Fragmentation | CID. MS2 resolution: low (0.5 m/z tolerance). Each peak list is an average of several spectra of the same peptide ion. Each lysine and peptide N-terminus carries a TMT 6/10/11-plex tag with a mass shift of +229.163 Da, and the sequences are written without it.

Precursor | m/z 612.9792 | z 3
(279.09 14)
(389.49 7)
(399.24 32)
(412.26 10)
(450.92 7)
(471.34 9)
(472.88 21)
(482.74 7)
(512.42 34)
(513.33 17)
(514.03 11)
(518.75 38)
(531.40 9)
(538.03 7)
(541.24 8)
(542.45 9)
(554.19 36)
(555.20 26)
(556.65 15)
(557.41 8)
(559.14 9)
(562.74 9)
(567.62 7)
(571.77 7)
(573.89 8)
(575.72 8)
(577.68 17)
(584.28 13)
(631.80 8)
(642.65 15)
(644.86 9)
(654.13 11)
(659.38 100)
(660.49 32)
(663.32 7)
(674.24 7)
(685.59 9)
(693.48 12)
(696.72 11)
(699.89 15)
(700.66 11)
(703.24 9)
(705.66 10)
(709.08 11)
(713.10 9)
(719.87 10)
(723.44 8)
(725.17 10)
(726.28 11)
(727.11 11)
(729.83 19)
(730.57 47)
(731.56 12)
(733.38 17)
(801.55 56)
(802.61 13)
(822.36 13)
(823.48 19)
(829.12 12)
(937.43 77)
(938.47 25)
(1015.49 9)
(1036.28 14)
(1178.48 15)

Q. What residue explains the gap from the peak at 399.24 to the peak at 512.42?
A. The match is leucine or isoleucine (L/I): gap 113.18, residue mass 113.08.

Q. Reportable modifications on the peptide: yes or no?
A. Nope.

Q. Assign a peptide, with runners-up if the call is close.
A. DGAWYDVAAFLSHR
Probability: 0.99
Lower-ranked matches: none in contention

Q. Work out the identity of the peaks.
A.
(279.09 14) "none"
(389.49 7) "none"
(399.24 32) "y3"
(412.26 10) "none"
(450.92 7) "y8++"
(471.34 9) "none"
(472.88 21) "none"
(482.74 7) "none"
(512.42 34) "y4"
(513.33 17) "none"
(514.03 11) "none"
(518.75 38) "b7++"
(531.40 9) "none"
(538.03 7) "none"
(541.24 8) "none"
(542.45 9) "none"
(554.19 36) "b8++"
(555.20 26) "none"
(556.65 15) "none"
(557.41 8) "none"
(559.14 9) "none"
(562.74 9) "none"
(567.62 7) "none"
(571.77 7) "none"
(573.89 8) "none"
(575.72 8) "none"
(577.68 17) "none"
(584.28 13) "none"
(631.80 8) "none"
(642.65 15) "none"
(644.86 9) "none"
(654.13 11) "none"
(659.38 100) "y5 or b4"
(660.49 32) "none"
(663.32 7) "b10++"
(674.24 7) "none"
(685.59 9) "none"
(693.48 12) "none"
(696.72 11) "none"
(699.89 15) "none"
(700.66 11) "none"
(703.24 9) "none"
(705.66 10) "none"
(709.08 11) "none"
(713.10 9) "none"
(719.87 10) "b11++"
(723.44 8) "none"
(725.17 10) "none"
(726.28 11) "none"
(727.11 11) "none"
(729.83 19) "none"
(730.57 47) "y6"
(731.56 12) "y6 13C"
(733.38 17) "none"
(801.55 56) "y7"
(802.61 13) "y7 13C"
(822.36 13) "b5"
(823.48 19) "none"
(829.12 12) "none"
(937.43 77) "b6"
(938.47 25) "b6 13C"
(1015.49 9) "y9"
(1036.28 14) "none"
(1178.48 15) "b9 or y10"

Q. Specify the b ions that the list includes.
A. b5, b6, b7, b8, b10 and b11.